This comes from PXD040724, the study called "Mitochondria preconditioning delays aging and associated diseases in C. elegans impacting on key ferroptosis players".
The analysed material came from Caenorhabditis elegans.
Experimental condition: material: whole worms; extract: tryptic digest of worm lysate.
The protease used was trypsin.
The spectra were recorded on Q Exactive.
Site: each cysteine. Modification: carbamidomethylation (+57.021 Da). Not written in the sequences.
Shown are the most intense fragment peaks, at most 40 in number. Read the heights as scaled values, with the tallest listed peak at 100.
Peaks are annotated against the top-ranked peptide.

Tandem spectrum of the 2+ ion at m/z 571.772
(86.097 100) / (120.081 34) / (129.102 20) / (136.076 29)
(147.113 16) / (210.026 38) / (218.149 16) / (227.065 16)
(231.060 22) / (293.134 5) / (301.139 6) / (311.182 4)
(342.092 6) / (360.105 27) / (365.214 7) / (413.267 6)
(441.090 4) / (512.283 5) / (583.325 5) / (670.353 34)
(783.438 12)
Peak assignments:
ion	m/z
y1 +K	147.113
y2 +A	218.149
y3 +F	365.214
y4 +F	512.283
y5 +A	583.325
y6 +S	670.353
y7 +L	783.438
b3 +(ac)-SDD	360.105
y1-H2O	129.102
b2-H2O	227.065
b3-H2O	342.092
internal DD	231.060
imm(L/I)	86.097
imm(F)	120.081
Rank 1: (ac)-SDDLSAFFAK
Confidence: firm
Modifications: acetylation on the N-terminus
Formula: C52H75N11O18
Calculated monoisotopic mass: 1141.5292 Da
Intensity explained: 78%
Protein's organism: Caenorhabditis elegans
Measured neutral mass: 1141.529 Da
Order not fixed by the main ion series: S1-D3